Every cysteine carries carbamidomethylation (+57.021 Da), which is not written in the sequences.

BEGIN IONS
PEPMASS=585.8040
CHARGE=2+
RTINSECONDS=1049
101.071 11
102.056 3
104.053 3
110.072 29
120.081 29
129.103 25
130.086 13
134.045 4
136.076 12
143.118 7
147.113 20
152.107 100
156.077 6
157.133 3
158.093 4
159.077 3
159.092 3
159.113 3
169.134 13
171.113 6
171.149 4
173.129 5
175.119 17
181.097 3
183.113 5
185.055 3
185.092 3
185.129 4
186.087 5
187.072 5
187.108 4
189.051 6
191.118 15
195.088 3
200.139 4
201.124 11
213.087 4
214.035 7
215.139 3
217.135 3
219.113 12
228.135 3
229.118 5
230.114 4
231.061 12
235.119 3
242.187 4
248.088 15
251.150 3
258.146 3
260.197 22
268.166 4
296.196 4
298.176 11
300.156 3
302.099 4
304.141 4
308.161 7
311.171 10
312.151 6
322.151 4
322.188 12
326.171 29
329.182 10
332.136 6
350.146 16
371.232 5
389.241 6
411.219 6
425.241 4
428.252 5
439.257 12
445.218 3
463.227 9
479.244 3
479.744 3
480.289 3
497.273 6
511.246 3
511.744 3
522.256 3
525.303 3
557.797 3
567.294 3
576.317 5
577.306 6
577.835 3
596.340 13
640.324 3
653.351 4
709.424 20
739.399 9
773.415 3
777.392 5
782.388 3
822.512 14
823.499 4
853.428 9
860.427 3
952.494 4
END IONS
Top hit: AFVAEYTLEK
Match confidence: 0.98
Modifications: none | Mass error: -2.9 ppm | Backbone bonds with an ion: 6 of 9 | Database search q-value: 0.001 | Precursor neutral mass: 1169.593 Da
Peak identities: 120.081 [imm. F] | 129.103 [y1-H2O] | 147.113 [y1] | 191.118 [a2] | 130.086 [y1-NH3] | 219.113 [b2] | 136.076 [imm. Y] | 853.428 [y7] | 389.241 [y3] | 371.232 [y3-H2O] | 952.494 [y8] | 653.351 [y5] | 782.388 [y6] | 102.056 [imm. E] | 258.146 [y2-H2O]

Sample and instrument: The origin of the sample is Escherichia coli. Proteins were subjected to digestion with trypsin. Spectra were recorded on Q Exactive using HCD fragmentation.